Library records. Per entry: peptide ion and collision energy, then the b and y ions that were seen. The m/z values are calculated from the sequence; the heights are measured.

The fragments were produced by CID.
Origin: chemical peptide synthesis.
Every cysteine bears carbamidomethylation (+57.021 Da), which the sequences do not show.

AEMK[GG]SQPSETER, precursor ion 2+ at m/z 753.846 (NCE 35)
304.162 -- 0.02 y2; 405.209 -- 0.08 y3;
534.252 -- 0.03 y4; 574.265 -- 0.15 b4;
588.286 -- 0.10 y9++; 621.284 -- 0.04 y5;
653.806 -- 0.36 y10++; 661.297 -- 0.08 b5;
718.337 -- 1.00 y6; 789.356 -- 0.31 b6;
846.395 -- 0.16 y7; 886.409 -- 0.02 b7;
933.427 -- 0.50 y8; 973.441 -- 0.02 b8;
1102.483 -- 0.07 b9; 1175.565 -- 0.03 y9;
1203.531 -- 0.02 b10; 1306.606 -- 0.01 y10;
1332.574 -- 0.04 b11

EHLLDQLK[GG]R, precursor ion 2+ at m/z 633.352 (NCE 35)
267.109 -- 0.32 b2; 380.193 -- 0.51 b3;
417.257 -- 0.29 y2; 493.277 -- 0.14 b4;
500.301 -- 0.07 y7++; 530.341 -- 0.23 y3;
546.296 -- 0.04 b8++; 568.830 -- 0.27 y8++;
608.304 -- 0.23 b5; 658.399 -- 0.61 y4;
736.362 -- 0.05 b6; 773.426 -- 1.00 y5;
849.446 -- 0.08 b7; 886.510 -- 0.90 y6;
999.595 -- 0.75 y7; 1091.584 -- 0.11 b8;
1136.653 -- 0.03 y8

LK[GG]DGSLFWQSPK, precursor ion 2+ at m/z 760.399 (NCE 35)
244.166 -- 0.06 y2; 331.198 -- 0.14 y3;
356.229 -- 0.17 b2; 453.248 -- 0.03 y7++;
459.256 -- 0.08 y4; 471.256 -- 0.17 b3;
528.278 -- 0.03 b4; 582.788 -- 0.07 y10++;
595.304 -- 0.02 b9++; 615.310 -- 0.09 b5;
638.820 -- 0.01 b10++; 645.336 -- 0.33 y5;
687.346 -- 0.06 b11++; 703.857 -- 0.38 y11++;
728.394 -- 0.17 b6; 792.404 -- 0.30 y6;
875.462 -- 0.19 b7; 905.488 -- 0.17 y7;
992.520 -- 0.08 y8; 1049.542 -- 0.39 y9;
1061.542 -- 0.09 b8; 1164.568 -- 1.00 y10;
1189.600 -- 0.14 b9; 1276.632 -- 0.11 b10;
1373.685 -- 0.02 b11

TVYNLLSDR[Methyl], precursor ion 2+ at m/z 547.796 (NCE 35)
189.135 -- 0.02 y1; 201.123 -- 0.16 b2;
304.162 -- 0.06 y2; 364.187 -- 0.05 b3;
391.194 -- 0.37 y3; 447.738 -- 0.34 y7++;
478.230 -- 0.06 b4; 504.278 -- 0.50 y4;
591.314 -- 0.42 b5; 617.362 -- 0.12 y5;
704.398 -- 0.12 b6; 731.405 -- 0.15 y6;
791.430 -- 0.02 b7; 894.468 -- 1.00 y7;
906.457 -- 0.03 b8

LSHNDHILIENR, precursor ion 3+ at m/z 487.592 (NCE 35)
201.123 -- 0.04 b2; 289.162 -- 0.16 y2;
322.690 -- 0.02 y5++; 338.182 -- 0.09 b3;
352.659 -- 0.25 b6++; 379.232 -- 0.07 y6++;
409.201 -- 0.58 b7++; 418.204 -- 0.18 y3;
447.761 -- 0.08 y7++; 452.225 -- 0.10 b4;
465.743 -- 0.33 b8++; 505.275 -- 0.04 y8++;
522.285 -- 0.12 b9++; 531.289 -- 0.57 y4;
562.296 -- 0.14 y9++; 567.252 -- 0.03 b5;
586.807 -- 0.13 b10++; 630.826 -- 0.42 y10++;
644.373 -- 1.00 y5; 674.342 -- 0.27 y11++;
704.311 -- 0.33 b6; 757.457 -- 0.08 y6;
817.395 -- 0.05 b7; 930.479 -- 0.01 b8

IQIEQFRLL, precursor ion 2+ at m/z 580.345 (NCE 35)
242.150 -- 0.39 b2; 245.186 -- 0.09 y2;
355.234 -- 0.12 b3; 401.287 -- 0.17 y3;
403.232 -- 0.05 y6++; 458.256 -- 0.26 b7++;
459.774 -- 0.06 y7++; 484.277 -- 0.12 b4;
514.798 -- 1.00 b8++; 523.803 -- 0.33 y8++;
548.355 -- 0.27 y4; 612.335 -- 0.07 b5;
676.414 -- 0.18 y5; 759.404 -- 0.09 b6;
805.457 -- 0.55 y6; 915.505 -- 0.20 b7;
918.541 -- 0.97 y7; 1028.589 -- 0.09 b8;
1046.599 -- 0.04 y8

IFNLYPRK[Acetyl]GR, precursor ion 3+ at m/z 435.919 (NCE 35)
261.160 -- 0.11 b2; 328.204 -- 0.03 y5++;
375.203 -- 0.02 b3; 409.735 -- 0.07 y6++;
466.277 -- 0.09 y7++; 523.299 -- 1.00 y8++;
596.833 -- 0.39 y9++

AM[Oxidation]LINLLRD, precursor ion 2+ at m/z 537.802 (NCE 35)
219.080 -- 0.20 b2; 290.146 -- 0.26 y2;
332.164 -- 0.30 b3; 372.224 -- 0.02 y6++;
403.230 -- 0.27 y3; 428.766 -- 0.03 y7++;
445.248 -- 0.22 b4; 471.284 -- 1.00 b8++;
502.284 -- 0.12 y8++; 516.314 -- 0.18 y4;
559.291 -- 0.06 b5; 630.357 -- 0.67 y5;
672.375 -- 0.13 b6; 743.441 -- 0.48 y6;
785.459 -- 0.13 b7; 856.525 -- 0.78 y7

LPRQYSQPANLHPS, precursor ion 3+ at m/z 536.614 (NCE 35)
203.103 -- 0.07 y2; 211.144 -- 0.03 b2;
329.687 -- 0.03 b5++; 340.162 -- 0.02 y3;
367.245 -- 0.01 b3; 368.193 -- 0.57 y7++;
373.203 -- 0.10 b6++; 432.222 -- 0.06 y8++;
437.233 -- 0.47 b7++; 453.246 -- 0.03 y4;
475.738 -- 0.05 y9++; 485.759 -- 0.05 b8++;
495.304 -- 0.03 b4; 521.277 -- 0.07 b9++;
567.289 -- 0.09 y5; 578.299 -- 0.02 b10++;
621.299 -- 0.01 y11++; 634.841 -- 0.01 b11++;
638.326 -- 0.08 y6; 658.367 -- 0.06 b5;
699.350 -- 0.04 y12++; 703.370 -- 0.19 b12++;
735.378 -- 1.00 y7; 745.399 -- 0.07 b6;
747.876 -- 0.04 y13++; 751.897 -- 0.01 b13++;
863.437 -- 0.07 y8; 873.458 -- 0.26 b7;
950.469 -- 0.01 y9

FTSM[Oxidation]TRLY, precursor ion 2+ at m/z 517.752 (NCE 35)
182.081 -- 0.16 y1; 249.123 -- 0.28 b2;
295.165 -- 0.15 y2; 336.155 -- 0.04 b3;
370.673 -- 0.04 b6++; 393.694 -- 0.26 y6++;
427.215 -- 0.36 b7++; 444.218 -- 0.08 y7++;
451.266 -- 0.09 y3; 483.191 -- 0.06 b4;
552.314 -- 0.19 y4; 584.238 -- 0.02 b5;
699.349 -- 0.10 y5; 740.340 -- 0.22 b6;
786.381 -- 1.00 y6; 853.424 -- 0.32 b7;
887.429 -- 0.07 y7